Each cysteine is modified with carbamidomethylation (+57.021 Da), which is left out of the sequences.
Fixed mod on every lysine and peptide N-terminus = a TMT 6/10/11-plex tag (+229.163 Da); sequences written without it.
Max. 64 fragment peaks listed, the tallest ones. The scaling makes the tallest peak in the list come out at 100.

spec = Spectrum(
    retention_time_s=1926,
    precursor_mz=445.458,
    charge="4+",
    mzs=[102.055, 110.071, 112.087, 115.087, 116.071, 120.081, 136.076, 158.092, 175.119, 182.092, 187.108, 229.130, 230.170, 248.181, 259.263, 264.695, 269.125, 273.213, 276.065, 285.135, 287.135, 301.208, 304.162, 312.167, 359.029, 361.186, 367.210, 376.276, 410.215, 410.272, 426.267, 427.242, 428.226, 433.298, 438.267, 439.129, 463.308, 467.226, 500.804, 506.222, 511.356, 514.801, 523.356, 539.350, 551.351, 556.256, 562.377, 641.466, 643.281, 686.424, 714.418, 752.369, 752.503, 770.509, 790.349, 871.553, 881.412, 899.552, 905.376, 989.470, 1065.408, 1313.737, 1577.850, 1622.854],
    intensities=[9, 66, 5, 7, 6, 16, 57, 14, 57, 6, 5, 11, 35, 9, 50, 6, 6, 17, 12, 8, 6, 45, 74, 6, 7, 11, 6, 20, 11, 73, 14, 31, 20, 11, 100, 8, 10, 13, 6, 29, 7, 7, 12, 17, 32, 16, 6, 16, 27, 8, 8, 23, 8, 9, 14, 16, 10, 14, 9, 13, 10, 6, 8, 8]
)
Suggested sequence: AHLYCDFHSDER (confident)
Molecular formula: C74[13C]4H112N21[15N]O24S; Bond coverage: 10 of 11; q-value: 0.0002; Taxon: Bacillus subtilis; Observed mass: 1777.803 Da; Order not fixed by the main ion series: S9-D10
Annotation:
102.055: imm. E
110.071: imm. H
112.087: imm. R-NH3
120.081: imm. F
136.076: imm. Y
158.092: y1-NH3
175.119: y1
230.170: whole tag
273.213: a1
276.065: int(CD)
285.135: int(FH)
287.135: y2-NH3
301.208: b1
304.162: y2
410.272: a2
438.267: b2
439.129: int(YCD)
506.222: y4
523.356: a3
551.351: b3
643.281: y5
686.424: a4
714.418: b4
790.349: y6
905.376: y7
989.470: b6
1065.408: y8

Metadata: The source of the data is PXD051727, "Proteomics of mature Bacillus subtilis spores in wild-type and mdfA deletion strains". Source organism: Bacillus subtilis PY79. Sample details: strain: PY79; material: mature spores; extract: high pH reversed-phase peptide fraction; fraction: 2. Protease used: trypsin. The instrument was Orbitrap Fusion.